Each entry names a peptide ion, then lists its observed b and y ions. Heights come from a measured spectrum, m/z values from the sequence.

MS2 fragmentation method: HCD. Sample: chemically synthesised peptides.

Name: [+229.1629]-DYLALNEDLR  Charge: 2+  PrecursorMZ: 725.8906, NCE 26
```text
(175.119 5) y1
(288.203 100) y2
(345.197 8) b1
(403.230 4) y3
(508.260 4) b2
(692.382 7) b4
(759.400 3) y6
(805.466 6) b5
(830.437 5) y7
(919.509 2) b6
(943.521 4) y8
(1048.551 5) b7
(1106.584 7) y9
(1163.578 84) b8
(1276.662 2) b9
```

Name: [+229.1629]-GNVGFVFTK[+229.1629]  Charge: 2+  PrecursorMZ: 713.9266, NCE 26
```text
(287.192 20) b1
(376.276 49) y1
(401.235 40) b2
(477.323 45) y2
(500.303 69) b3
(557.324 29) b4
(624.392 79) y3
(704.393 63) b5
(723.460 48) y4
(803.461 72) b6
(870.529 25) y5
(927.550 100) y6
(950.530 38) b7
(1026.619 25) y7
(1051.577 29) b8
(1140.661 15) y8
```

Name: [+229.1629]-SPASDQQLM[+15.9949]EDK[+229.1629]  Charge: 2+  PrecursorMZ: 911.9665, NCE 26
```text
(317.202 10) b1
(376.276 15) y1
(485.292 2) b3
(491.303 3) y2
(620.345 1) y3
(687.351 12) b5
(753.869 10) y11^2
(767.381 2) y4
(815.410 1) b6
(880.465 100) y5
(943.468 2) b7
(1056.552 2) b8
(1136.582 6) y7
(1332.630 1) b10
(1338.641 1) y9
(1447.657 8) b11
(1506.731 6) y11
```

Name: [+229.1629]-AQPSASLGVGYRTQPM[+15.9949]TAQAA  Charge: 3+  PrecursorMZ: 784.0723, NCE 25
```text
(161.092 5) y2
(289.151 7) y3
(429.266 3) b2
(684.388 5) b5
(705.324 10) y7
(708.893 10) b12^2
(759.417 7) b13^2
(771.420 6) b6
(823.447 100) b14^2
(884.504 3) b7
(941.525 7) b8
(945.491 20) b16^2
(996.015 14) b17^2
(1031.533 30) b18^2
(1040.594 4) b9
(1095.562 11) b19^2
(1097.615 5) b10
```

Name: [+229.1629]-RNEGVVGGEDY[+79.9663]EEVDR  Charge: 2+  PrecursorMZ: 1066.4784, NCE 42
```text
(175.119 100) y1
(290.146 13) y2
(386.271 19) b1
(389.214 17) y3
(500.314 6) b2
(518.257 15) y4
(564.304 5) b9^2
(621.817 29) b10^2
(629.357 12) b3
(686.378 6) b4
(743.332 6) b11^2
(785.447 12) b5
(884.515 5) b6
(890.329 18) y6
(941.537 5) b7
(998.558 5) b8
(1127.601 9) b9
(1242.628 23) b10
(1248.442 5) y10
```

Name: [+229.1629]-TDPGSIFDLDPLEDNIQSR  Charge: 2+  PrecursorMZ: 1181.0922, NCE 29
```text
(331.218 5) b1
(446.245 81) b2
(617.337 24) y5
(687.351 5) b5
(732.363 5) y6
(800.435 8) b6
(947.504 5) b7
(1062.531 22) b8
(1071.543 100) y9
(1175.615 5) b9
(1186.570 5) y10
(1290.641 65) b10
(1299.654 16) y11
(1414.681 3) y12
(1561.749 5) y13
(1744.848 5) b14
(1915.940 27) y17
```

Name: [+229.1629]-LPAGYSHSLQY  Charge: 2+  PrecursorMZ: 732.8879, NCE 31
```text
(182.081 2) y1
(310.140 7) y2
(343.254 44) b1
(423.224 1) y3
(440.307 2) b2
(478.264 41) b7^2
(511.344 6) b3
(521.780 100) b8^2
(568.366 14) b4
(578.322 21) b9^2
(642.351 37) b10^2
(647.315 6) y5
(731.429 31) b5
(734.347 3) y6
(818.461 67) b6
(955.520 12) b7
(1042.552 9) b8
(1122.521 11) y10
(1155.636 4) b9
```

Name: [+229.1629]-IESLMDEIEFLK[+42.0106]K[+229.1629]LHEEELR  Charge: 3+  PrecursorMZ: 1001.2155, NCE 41
```text
(175.119 80) y1
(288.203 100) y2
(343.254 93) b1
(417.246 26) y3
(472.297 86) b2
(546.288 35) y4
(559.329 73) b3
(672.413 70) b4
(675.331 22) y5
(726.922 13) y9^2
(803.453 29) b5
(812.390 58) y6
(856.998 18) y11^2
(918.480 91) b6
(925.474 38) y7
(1047.523 87) b7
(1160.607 15) b8
(1282.732 14) y8
(1289.650 29) b9
(1452.837 14) y9
```

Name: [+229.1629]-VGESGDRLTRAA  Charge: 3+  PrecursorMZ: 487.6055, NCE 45
```text
(161.092 18) y2
(209.624 1) y4^2
(317.193 16) y3
(329.239 56) b1
(344.217 53) y6^2
(386.260 89) b2
(401.730 3) y7^2
(418.241 62) y4
(430.241 5) y8^2
(465.746 34) b7^2
(473.757 32) y9^2
(515.303 100) b3
(522.288 4) b8^2
(531.325 59) y5
(538.278 3) y10^2
(566.789 22) y11^2
(572.812 19) b9^2
(602.335 21) b4
(659.356 16) b5
(687.426 4) y6
(774.383 25) b6
(930.484 14) b7
```